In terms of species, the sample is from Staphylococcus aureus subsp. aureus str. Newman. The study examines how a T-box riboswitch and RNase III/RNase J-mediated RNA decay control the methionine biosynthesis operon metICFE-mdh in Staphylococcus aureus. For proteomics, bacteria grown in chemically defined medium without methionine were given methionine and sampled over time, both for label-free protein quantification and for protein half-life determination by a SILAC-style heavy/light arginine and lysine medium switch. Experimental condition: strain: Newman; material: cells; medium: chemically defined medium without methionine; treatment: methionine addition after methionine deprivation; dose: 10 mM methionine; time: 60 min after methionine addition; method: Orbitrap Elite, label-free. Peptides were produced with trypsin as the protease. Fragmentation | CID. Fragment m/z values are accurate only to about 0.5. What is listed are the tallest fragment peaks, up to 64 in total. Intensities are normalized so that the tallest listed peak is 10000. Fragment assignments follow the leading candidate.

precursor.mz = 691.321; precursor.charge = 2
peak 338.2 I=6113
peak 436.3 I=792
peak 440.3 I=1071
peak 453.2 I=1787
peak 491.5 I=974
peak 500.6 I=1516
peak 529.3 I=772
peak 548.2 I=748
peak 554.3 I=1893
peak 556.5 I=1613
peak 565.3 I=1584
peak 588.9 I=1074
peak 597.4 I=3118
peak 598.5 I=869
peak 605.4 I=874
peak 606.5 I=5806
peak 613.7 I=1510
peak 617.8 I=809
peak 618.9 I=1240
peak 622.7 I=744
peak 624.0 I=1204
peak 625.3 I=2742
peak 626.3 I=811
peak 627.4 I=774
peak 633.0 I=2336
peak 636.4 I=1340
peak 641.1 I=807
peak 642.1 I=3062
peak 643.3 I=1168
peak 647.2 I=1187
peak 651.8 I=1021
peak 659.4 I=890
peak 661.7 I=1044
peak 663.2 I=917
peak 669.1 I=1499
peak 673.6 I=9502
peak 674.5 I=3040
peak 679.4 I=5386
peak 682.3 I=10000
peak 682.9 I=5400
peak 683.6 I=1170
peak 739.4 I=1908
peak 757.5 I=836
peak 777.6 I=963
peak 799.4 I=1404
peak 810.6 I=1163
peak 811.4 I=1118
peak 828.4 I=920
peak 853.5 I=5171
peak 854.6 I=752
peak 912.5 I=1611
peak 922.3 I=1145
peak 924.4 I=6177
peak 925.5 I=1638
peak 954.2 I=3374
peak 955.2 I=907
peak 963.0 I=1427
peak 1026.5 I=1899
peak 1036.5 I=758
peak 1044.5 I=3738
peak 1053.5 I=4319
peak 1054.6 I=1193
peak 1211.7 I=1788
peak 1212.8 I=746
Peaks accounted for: 338.2 y2 | 436.3 y3-17 | 440.3 b5-18 | 453.2 y3 | 529.3 b6 | 554.3 y4 | 606.5 y11^2 | 625.3 y5 | 642.1 y12^2 | 682.3 prec-18^2 | 739.4 y6 or b8-18 | 757.5 b8 | 828.4 b9 | 853.5 y7 | 854.6 y7 isotope | 912.5 b10-17 | 924.4 y8 | 925.5 y8 isotope | 1026.5 b11-18 | 1036.5 y9-17 | 1044.5 b11 | 1053.5 y9 | 1054.6 y9 isotope
Match: VAGTEANNATDYR
Confidence: high
Mods: none
Elemental formula: C56H88N18O23
Monoisotopic mass: 1380.6270 Da
Explained intensity: 48%
Source protein: Putative TrmH family tRNA/rRNA methyltransferase (NWMN_0494, Q9AGT0)
Protein positions: 171-183
Taxon: Staphylococcus aureus
Residues the ladder does not order: G3-T4, Y12-R13